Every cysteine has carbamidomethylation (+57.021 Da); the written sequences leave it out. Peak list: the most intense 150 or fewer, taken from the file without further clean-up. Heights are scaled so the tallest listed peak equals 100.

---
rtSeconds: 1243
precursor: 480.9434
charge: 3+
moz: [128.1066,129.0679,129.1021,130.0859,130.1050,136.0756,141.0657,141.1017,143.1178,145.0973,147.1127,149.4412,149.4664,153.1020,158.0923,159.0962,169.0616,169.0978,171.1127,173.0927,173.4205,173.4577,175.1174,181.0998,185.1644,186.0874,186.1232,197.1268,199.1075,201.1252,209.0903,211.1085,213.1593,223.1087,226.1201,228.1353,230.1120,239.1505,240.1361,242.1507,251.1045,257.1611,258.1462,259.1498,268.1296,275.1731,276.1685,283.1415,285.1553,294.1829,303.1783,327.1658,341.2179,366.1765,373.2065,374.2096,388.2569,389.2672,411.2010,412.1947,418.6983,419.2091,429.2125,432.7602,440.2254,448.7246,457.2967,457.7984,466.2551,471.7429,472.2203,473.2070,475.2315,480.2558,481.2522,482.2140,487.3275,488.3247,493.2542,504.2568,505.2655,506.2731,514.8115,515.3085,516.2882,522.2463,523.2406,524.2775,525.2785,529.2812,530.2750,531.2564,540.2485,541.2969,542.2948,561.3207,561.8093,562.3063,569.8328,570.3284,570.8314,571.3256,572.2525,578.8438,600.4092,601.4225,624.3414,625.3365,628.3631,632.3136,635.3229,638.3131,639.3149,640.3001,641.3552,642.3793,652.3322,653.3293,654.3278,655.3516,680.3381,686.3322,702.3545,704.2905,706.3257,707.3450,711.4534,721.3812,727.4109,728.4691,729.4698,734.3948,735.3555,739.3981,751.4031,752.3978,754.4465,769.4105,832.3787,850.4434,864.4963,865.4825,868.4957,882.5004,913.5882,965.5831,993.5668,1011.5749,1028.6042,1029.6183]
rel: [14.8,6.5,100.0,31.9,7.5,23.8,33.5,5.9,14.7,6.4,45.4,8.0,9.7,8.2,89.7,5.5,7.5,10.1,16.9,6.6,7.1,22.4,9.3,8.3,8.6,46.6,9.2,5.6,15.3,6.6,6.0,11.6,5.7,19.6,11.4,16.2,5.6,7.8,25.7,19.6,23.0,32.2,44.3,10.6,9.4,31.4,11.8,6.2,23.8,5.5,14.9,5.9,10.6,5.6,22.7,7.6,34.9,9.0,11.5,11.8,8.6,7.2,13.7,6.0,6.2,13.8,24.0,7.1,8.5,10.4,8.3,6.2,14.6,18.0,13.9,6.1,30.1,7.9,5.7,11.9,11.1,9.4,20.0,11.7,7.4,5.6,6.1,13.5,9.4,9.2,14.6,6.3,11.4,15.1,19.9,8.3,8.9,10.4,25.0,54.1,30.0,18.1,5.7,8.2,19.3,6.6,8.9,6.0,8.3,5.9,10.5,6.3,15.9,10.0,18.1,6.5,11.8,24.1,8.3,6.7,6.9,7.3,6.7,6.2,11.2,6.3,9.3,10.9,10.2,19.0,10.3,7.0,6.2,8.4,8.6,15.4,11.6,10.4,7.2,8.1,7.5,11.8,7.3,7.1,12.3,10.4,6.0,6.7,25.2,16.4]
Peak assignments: 147.1127: y1; 275.1731: y2; 388.2569: y3; 487.3275: y4; 600.4092: y5; 728.4691: y6; 913.5882: y8; 457.2967: y8(2+); 1028.6042: y9; 514.8115: y9(2+); 578.8438: y10(2+); 628.3631: y11(2+); 186.0874: b2; 285.1553: b3; 129.1021: y1-H2O; 130.0859: y1-NH3; 258.1462: y2-NH3; 711.4534: y6-NH3; 1011.5749: y9-NH3; 570.3284: y10-NH3(2+); 169.0616: b2-NH3; 268.1296: b3-NH3; 158.0923: a2; 257.1611: a3; 341.2179: internal QIV; 429.2125: internal QN[Deamidated]GK; 130.1050: y1-H2O isotope; 159.0962: a2 isotope; 259.1498: y2-NH3 isotope; 457.7984: y8(2+) isotope; 515.3085: y9(2+) isotope; 570.8314: y10-NH3(2+) isotope; 729.4698: y6 isotope
Putative IDs:
#1 NAVQN[Deamidated]GKQIVIQK | 99%
Mods: deamidation on N5 | Molecular formula: C62H109N19O20 | Theoretical neutral mass: 1439.8096 Da | Precursor error: -0.9 ppm | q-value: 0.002 | From protein: Transcription termination/antitermination protein NusA (nusA, D5RDJ3) | Location: 111-123 | Protein's organism: Fusobacterium nucleatum | Neutral mass: 1439.808 Da

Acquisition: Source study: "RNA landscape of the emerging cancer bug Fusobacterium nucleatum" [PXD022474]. The sample material stems from Fusobacterium nucleatum subsp. nucleatum ATCC 23726. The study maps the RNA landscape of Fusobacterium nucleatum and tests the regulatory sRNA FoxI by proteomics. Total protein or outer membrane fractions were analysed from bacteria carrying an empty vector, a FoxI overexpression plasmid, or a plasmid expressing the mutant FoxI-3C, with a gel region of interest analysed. Sample details: strain: ATCC 23726. Protease used: trypsin. Acquisition: HCD on Orbitrap Fusion.